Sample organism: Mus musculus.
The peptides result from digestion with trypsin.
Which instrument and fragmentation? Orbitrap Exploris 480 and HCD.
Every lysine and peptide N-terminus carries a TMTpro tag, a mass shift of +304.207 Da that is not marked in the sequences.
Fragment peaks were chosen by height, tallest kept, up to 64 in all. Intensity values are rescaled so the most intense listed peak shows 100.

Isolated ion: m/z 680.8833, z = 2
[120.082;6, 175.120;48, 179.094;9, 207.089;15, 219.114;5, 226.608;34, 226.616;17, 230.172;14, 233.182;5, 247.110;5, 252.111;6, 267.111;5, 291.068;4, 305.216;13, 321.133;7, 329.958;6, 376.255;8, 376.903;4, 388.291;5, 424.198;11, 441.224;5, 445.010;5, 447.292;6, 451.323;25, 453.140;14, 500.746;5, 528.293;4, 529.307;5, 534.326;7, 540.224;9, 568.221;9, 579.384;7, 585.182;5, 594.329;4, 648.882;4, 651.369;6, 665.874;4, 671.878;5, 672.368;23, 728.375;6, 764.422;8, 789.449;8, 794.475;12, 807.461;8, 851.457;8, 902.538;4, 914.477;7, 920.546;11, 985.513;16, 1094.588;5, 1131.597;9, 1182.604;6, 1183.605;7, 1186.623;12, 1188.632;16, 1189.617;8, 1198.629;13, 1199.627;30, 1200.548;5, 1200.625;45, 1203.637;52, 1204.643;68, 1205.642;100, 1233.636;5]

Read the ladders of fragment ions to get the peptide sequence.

In neutral form, the 2+ precursor at m/z 680.8833 has a mass of 1359.752 Da.

Here is the y series, read from the C-terminus and starting from water plus a proton (19.018):
y1 175.120: +156.102 = R
y3 441.224: +266.104 = a gap that fits E + H (order open)
y? 728.375: +287.151 = a gap that fits M + R (order open)
y? 914.477: +186.102 = a gap that fits S + V (order open)
y? 985.513: +71.036 = A
The gap from the last y ion to the whole peptide (MH+) is 375.25, which corresponds to A with the terminal +304.21

b series, read from the N-terminus, starting from a proton (1.007):
b1 376.255: +375.248 = A with the terminal +304.21
b2 447.292: +71.037 = A
b3 534.326: +87.034 = S
b? 807.461: +273.135 = an unread stretch
b? 920.546: +113.085 = L/I
Between the last b ion and the whole peptide (MH+ - H2O): 422.20 = an unread stretch

Given the precursor mass, the b ion at 534.326 and the y ion at 728.375 break bonds that are 99.07 apart: V
Given the precursor mass, the b ion at 807.461 and the y ion at 728.375 break bonds that are 174.07 apart: maybe S + S

Combined: AASV[174.07]L[266.104]R. These steps give only the mass of each gap. Any L could be I.

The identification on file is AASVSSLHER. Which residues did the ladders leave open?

Gap 174.07 -> SS (174.064)
Gap 266.104 -> HE (266.102)
Peptide mass: 1359.743 Da (calculated).

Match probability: 99%
Fragment ions:
- 175.12: y1
- 305.22: whole tag
- 376.26: b1
- 424.20: y3-NH3
- 441.22: y3
- 447.29: b2
- 529.31: b8++
- 534.33: b3
- 671.88: precursor-H2O++
- 672.37: precursor-NH3++
- 728.38: y6
- 789.45: b6-H2O
- 807.46: b6
- 902.54: b7-H2O
- 914.48: y8
- 920.55: b7
- 985.51: y9